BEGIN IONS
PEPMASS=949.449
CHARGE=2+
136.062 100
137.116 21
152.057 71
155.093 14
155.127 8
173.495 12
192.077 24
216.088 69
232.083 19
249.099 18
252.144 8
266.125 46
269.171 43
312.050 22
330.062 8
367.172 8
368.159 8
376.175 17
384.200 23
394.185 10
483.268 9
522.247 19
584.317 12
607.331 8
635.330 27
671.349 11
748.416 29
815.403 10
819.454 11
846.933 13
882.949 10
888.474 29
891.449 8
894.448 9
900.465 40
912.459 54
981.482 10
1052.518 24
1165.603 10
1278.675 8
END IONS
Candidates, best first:
  HQQQLLAS(+79.97)PGSSTVDNK(+8.01): very strong, 99%
PTMs: phosphorylation on S8 and a heavy SILAC label on K17
Elemental formula: C69[13C]6H125N22[15N]2O31P
Calculated mass: 1896.8822 Da
Bonds covered: 14 of 16
Protein match: Exportin-4 (XPO4, Q9C0E2)
Protein positions: 514-530
Organism: Homo sapiens
Residues whose order the peaks leave open: H1-Q2, G10-S11
Annotation: 155.127 [y1], 269.171 [y2], 384.200 [y3], 483.268 [y4], 584.317 [y5], 671.349 [y6], 815.403 [y8], 912.459 [y9], 266.125 [b2], 394.185 [b3], 522.247 [b4], 635.330 [b5], 748.416 [b6], 819.454 [b7], 137.116 [y1-H2O], 252.144 [y2-NH3], 367.172 [y3-NH3], 894.448 [y9-H2O], 981.482 [y10-H3PO4], 1052.518 [y11-H3PO4], 1165.603 [y12-H3PO4], 1278.675 [y13-H3PO4], 249.099 [b2-NH3], 376.175 [b3-H2O], 888.474 [b8-H3PO4], 607.331 [a5], 900.465 [parent-H3PO4²⁺]

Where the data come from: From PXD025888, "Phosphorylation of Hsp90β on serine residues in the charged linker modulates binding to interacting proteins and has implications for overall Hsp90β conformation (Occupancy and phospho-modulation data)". The sample originates from Homo sapiens. Acquired on Orbitrap Fusion.